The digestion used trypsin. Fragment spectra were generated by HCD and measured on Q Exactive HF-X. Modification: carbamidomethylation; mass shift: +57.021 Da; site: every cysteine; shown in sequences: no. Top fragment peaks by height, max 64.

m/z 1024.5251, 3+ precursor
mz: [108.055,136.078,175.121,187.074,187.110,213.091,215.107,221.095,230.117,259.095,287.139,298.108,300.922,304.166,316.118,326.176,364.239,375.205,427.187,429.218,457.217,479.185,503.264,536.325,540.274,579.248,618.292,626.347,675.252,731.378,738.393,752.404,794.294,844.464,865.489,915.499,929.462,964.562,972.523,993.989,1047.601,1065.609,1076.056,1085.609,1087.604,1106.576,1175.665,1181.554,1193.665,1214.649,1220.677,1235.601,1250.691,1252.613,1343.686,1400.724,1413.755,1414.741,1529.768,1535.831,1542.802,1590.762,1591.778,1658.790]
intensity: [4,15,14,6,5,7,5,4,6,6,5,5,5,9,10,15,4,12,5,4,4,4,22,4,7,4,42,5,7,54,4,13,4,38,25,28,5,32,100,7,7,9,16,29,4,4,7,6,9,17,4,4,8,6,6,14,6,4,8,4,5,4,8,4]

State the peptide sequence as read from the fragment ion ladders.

The 3+ precursor ion, m/z 1024.5251, has neutral mass 3070.553 Da.

We read the y series from the C-terminus, starting from water plus a proton (19.018):
y1 175.121: +156.103 = R
y2 304.166: +129.045 = E
y3 375.205: +71.039 = A
y4 503.264: +128.059 = Q
y5 618.292: +115.028 = D
y6 731.378: +113.086 = L/I
y7 844.464: +113.086 = L/I
y8 915.499: +71.035 = A
y9 972.523: +57.024 = G
y10 1085.609: +113.086 = L/I
y11 1214.649: +129.040 = E
y12 1343.686: +129.037 = E
y13 1400.724: +57.038 = G
y14 1529.768: +129.044 = E
From the last y ion to the intact peptide (MH+): 1541.79 = an open gap

b ions, from the N-terminus, starting at a proton (1.007):
b? 364.239: +363.232 = an open gap
b? 536.325: +172.086 = a gap that may be A + T (this step gives no order)
b? 752.404: +216.079 = a gap that may be D + T, or E + S (this step gives no order)
b? 865.489: +113.085 = L/I
b? 964.562: +99.073 = V
b? 1065.609: +101.047 = T
b? 1193.665: +128.056 = Q
b? 1250.691: +57.026 = G
b? 1413.755: +163.064 = Y
b? 1542.802: +129.047 = E

Sequence with mass gaps: [gap 363.232][gap 172.086][gap 216.079]LVTQGYEEGEELGALLDQAER. I and L are not distinguished.

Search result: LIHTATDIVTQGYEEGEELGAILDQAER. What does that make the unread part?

363.232 = LIH (calculated 363.227)
172.086 = TA (calculated 172.085)
216.079 = TD (calculated 216.075)
Its calculated mass is 3070.509 Da, and the precursor gives 3070.553.

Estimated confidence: 99%
Identified fragments: y_9 972.523; y_6 731.378; y_5 618.292; y_7 844.464; b_9 964.562; y_10 1085.609; y_8 915.499; b_8 865.489; y_4 503.264; y_11 1214.649; imm(Y) 136.078; y_1 175.121; y_13 1400.724; b_7 752.404; y_3 375.205; int(EEG) 316.118; b_11 1193.665; b_10 1065.609; y_2 304.166; b_12 1250.691; y_14 1529.768; b_10-H2O 1047.601; b_18(2+) 993.989; b_11-H2O 1175.665; int(EG) 187.074; int(TQ) 230.117; y_12 1343.686; int(EE) 259.095; b_13 1413.755; b_14 1542.802; y_2-NH3 287.139; b_17(2+) 929.462; int(EEG-H2O) 298.108; b_3 364.239; int(GY) 221.095; b_5 536.325; int(GYEE) 479.185